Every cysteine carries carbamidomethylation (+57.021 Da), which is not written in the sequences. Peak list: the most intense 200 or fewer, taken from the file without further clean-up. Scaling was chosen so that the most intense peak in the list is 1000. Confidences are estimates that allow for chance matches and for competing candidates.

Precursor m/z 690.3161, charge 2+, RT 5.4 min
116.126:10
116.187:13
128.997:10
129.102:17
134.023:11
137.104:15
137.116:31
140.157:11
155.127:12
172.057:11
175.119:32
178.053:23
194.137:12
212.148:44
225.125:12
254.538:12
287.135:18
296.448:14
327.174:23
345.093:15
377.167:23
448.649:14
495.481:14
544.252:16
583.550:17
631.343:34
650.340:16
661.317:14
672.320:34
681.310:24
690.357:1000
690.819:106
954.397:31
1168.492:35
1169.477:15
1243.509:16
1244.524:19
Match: K(+8.01)GAGDGSDEEVDGK(+8.01) [0.85] / another sequence or form [0.15]
Mods: a heavy SILAC label on K1 and a heavy SILAC label on K14
Chemical formula: C41[13C]12H86N12[15N]4O26
Theoretical neutral mass: 1378.6183 Da
Bonds covered: 6 of 13
Protein match: Myosin-9 (MYH9, P35579)
Neutral mass: 1378.618 Da
Assignments: 155.13 = y1; 212.15 = y2; 327.17 = y3; 1243.51 = y13; 194.14 = b2; 954.40 = b10; 1168.49 = b12; 137.12 = y1-H2O; 1169.48 = y12-NH3; 681.31 = precursor-H2O 2+

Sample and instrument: The sample under study is from Homo sapiens. The study asks how the stress granule nucleator G3BP1 partitions mRNAs and proteins under arsenite-induced oxidative stress in prostate cancer PC-3 cells. For proteomics, APEX proximity labelling compared heavy SILAC cells expressing APEX-G3BP1 with light SILAC cells expressing empty APEX vector, with or without arsenite. Biotinylated proteins were pulled down with streptavidin and the light and heavy samples were mixed per run. Recorded for this sample: strain: PC-3; material: cells; extract: streptavidin pull-down of APEX-biotinylated proteins; silac mix: light empty-vector APEX control and heavy APEX-G3BP1. Digested with trypsin. Fragmentation by HCD; spectra measured on Orbitrap Fusion Lumos.